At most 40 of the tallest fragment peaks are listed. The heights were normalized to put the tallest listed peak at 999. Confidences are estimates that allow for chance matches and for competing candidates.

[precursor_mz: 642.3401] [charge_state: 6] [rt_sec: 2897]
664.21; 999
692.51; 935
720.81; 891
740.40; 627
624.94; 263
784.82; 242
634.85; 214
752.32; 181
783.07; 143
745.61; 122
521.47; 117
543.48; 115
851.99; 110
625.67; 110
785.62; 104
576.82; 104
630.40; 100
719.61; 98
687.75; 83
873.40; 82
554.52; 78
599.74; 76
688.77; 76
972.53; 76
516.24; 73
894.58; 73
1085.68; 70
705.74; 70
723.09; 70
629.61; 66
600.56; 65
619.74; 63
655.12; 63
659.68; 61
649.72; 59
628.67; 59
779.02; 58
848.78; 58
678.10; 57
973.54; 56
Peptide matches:
* IEASDLDEVLLVGGSTRMPAVQSMIEHTLNKKPNR, fairly confident
Chemical formula: C164H278N48O54S2
Theoretical neutral mass: 3847.9924 Da
Explained intensity: 11%
Bond coverage: 5 of 34
Protein match: Chaperone protein DnaK (dnaK, Q4AAR4)
Measured neutral mass: 3847.997 Da
Order taken from the database: I1-D5, L6-E8, L11-E26, H27-R35
Assigned peaks: b5 = 516.24, b10 2+ = 543.48, y9 2+ = 554.52, y20 3+ or y13 2+ = 784.82, b8 = 873.40, b9 = 972.53, b9 13C = 973.54, b10 = 1085.68

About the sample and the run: Organisms in this study: Mesomycoplasma hyopneumoniae J and Mesomycoplasma hyopneumoniae 7448. The study compares proteome responses to heat and oxidative stress between a pathogenic (7448) and a non-pathogenic (J) strain of Mycoplasma hyopneumoniae. Cultures of each strain were grown under control or stress conditions, with biological replicates each analysed twice by LC-MS/MS. Conditions of this sample: strain: 7448; treatment: control (no stress). Digested with trypsin. MS instrument: LTQ Orbitrap Elite | fragmentation: CID. Fragment masses are of low resolution, good to about 0.5 m/z.